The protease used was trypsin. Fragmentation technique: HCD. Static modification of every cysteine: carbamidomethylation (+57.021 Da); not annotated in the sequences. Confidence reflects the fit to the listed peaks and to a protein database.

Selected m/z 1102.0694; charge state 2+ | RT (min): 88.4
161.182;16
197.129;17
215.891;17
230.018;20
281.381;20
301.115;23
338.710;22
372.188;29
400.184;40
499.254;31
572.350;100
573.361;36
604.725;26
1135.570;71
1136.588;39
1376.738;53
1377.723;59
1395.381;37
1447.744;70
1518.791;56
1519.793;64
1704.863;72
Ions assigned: 301.115 = internal GEN; 372.188 = a4; 400.184 = b4; 499.254 = b5; 572.350 = y6; 1135.570 = y11; 1376.738 = y14; 1447.744 = y15; 1518.791 = y16; 1519.793 = y16 isotope; 1704.863 = y17
Interpretation: VGENVWAAGAIATFEDGVLGAR (confidence 0.90)
Theoretical neutral mass: 2202.1069 Da; Precursor error: +7.9 ppm; Bonds covered: 7 of 21; Neutral mass: 2202.124 Da; Stretches of unproven order: V1-N4, G9-I11, A12-D16, G17-R22